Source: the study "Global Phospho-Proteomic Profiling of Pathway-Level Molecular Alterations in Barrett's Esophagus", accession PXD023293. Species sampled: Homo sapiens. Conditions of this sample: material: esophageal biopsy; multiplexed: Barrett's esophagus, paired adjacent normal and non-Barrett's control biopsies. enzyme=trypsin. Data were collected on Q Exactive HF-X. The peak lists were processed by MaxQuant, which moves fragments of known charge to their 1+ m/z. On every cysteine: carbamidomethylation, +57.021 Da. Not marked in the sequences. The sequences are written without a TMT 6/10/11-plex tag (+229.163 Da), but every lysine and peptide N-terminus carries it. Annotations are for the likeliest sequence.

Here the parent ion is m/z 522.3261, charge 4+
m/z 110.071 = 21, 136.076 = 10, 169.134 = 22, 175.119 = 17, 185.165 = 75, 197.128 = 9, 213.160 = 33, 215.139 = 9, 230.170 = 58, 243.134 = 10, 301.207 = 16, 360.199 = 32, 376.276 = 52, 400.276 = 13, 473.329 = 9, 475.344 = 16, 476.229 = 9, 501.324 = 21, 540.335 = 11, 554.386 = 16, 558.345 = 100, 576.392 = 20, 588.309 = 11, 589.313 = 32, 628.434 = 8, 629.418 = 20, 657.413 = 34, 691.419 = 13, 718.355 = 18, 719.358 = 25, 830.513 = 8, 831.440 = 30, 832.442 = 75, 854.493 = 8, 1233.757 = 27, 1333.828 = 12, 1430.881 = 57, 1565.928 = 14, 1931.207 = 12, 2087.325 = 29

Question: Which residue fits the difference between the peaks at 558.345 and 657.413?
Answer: The difference is 99.068, which corresponds to valine (V), residue mass 99.068.

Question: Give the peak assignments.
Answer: y1 +K (376.276), y2 +V (475.344), y3 +T (576.392), y4 +D (691.419), y7 +KGQ (1233.757), b1 +A (301.207), b2 +V (400.276), b3 +T (501.324), b4 +G (558.345), b5 +V (657.413), b4-H2O (540.335), a3 (473.329), a5 (629.418), PVK internal (554.386), PVKGQD internal (854.493), cleaved tag (230.170)

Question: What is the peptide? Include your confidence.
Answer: AVTGVPVKGQDTVK (very high, 99%)

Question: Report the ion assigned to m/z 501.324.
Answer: m/z: 501.324 | Ion: b3 | Description: the first 3 residues (AVT), charge 1+

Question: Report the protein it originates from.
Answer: Elafin (PI3, P19957), residues 23 to 36.

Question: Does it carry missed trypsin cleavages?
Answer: Missed sites: 1, after K8.